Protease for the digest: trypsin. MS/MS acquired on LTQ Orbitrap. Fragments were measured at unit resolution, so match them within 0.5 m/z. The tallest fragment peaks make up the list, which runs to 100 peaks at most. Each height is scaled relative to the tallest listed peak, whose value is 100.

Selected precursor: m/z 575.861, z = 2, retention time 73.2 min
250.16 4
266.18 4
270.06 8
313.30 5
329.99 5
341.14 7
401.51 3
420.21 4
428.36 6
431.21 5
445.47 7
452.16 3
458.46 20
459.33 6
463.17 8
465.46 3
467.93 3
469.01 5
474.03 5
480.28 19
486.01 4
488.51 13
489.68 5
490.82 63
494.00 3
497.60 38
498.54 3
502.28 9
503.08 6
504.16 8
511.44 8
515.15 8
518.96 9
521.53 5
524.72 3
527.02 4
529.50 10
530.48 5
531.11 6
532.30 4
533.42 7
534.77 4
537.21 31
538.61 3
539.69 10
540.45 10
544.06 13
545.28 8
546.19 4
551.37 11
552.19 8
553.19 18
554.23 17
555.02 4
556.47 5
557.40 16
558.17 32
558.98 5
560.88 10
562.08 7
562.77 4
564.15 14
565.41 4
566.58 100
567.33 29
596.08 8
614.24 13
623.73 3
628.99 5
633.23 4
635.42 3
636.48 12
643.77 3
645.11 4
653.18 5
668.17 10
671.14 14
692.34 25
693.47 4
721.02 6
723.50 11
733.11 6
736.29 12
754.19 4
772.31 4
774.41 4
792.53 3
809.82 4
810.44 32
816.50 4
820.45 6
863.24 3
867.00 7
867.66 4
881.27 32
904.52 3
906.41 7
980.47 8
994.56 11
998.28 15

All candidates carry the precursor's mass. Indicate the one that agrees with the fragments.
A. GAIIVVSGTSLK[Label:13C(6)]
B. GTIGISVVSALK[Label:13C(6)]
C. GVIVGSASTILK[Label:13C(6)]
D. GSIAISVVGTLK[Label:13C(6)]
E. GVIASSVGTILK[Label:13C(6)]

GVIASSVGTILK[Label:13C(6)] (E).

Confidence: confident, 99%
Annotation: y_2+ +LK[Label:13C(6)] at 266.18 | y_4+ +TI at 480.28 | y_5+ +G at 537.21 | y_6+ +V at 636.48 | y_7+ +S at 723.50 | y_8+ +S at 810.44 | y_9+ +A at 881.27 | y_10+ +I at 994.56 | y_10++ at 497.60 | b_3+ +GVI at 270.06 | b_4+ +A at 341.14 | b_6+ +SS at 515.15 | b_7+ +V at 614.24 | b_8+ +G at 671.14 | b_9+ +T at 772.31 | y_4-NH3+ at 463.17 | b_8-H2O+ at 653.18 | b_11-H2O+ at 980.47 | precursor-H2O++ at 566.58